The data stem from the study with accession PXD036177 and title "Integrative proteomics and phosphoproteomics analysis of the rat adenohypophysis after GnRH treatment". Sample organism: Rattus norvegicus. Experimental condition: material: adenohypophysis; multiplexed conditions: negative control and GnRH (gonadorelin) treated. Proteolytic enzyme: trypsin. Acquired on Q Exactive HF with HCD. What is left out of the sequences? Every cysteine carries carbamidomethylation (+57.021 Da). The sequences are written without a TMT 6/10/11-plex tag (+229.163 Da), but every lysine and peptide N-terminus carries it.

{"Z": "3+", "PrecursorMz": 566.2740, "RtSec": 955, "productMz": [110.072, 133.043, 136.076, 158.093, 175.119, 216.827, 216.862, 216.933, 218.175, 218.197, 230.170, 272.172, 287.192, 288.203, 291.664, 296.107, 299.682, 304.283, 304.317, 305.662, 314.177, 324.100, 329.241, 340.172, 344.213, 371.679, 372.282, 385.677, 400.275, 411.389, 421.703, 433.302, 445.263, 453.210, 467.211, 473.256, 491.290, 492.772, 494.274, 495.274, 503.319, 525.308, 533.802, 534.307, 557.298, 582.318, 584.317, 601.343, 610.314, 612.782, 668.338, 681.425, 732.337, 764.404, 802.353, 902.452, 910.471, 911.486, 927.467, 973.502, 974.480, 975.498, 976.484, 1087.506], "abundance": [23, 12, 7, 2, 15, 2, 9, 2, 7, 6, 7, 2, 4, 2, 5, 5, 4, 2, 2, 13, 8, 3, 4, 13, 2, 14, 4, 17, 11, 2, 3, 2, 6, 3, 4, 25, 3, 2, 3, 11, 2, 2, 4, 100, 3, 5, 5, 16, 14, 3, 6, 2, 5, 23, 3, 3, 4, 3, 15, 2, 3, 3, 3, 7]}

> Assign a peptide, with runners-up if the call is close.
GGEHCYYQGQIR
How sure: confident

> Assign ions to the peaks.
y1+ 175.119, y2+ 288.203, y5+ 601.343, y6+ 764.404, y7+ 927.467, y8+ 1087.506, y9++ 612.782, b1+ 287.192, b2+ 344.213, b3+ 473.256, b4+ 610.314, b4++ 305.662, b5++ 385.677, b6++ 467.211, y1-NH3+ 158.093, y5-NH3+ 584.317, a3+ 445.263, a4+ 582.318, internal CY-CO 296.107, internal CY 324.100, immonium H 110.072, immonium C(cam) 133.043, immonium Y 136.076, intact tag 230.170

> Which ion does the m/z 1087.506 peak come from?
The ion y8+ gives the peak at m/z 1087.506; it corresponds to the last 8 residues (CYYQGQIR), charge 1+.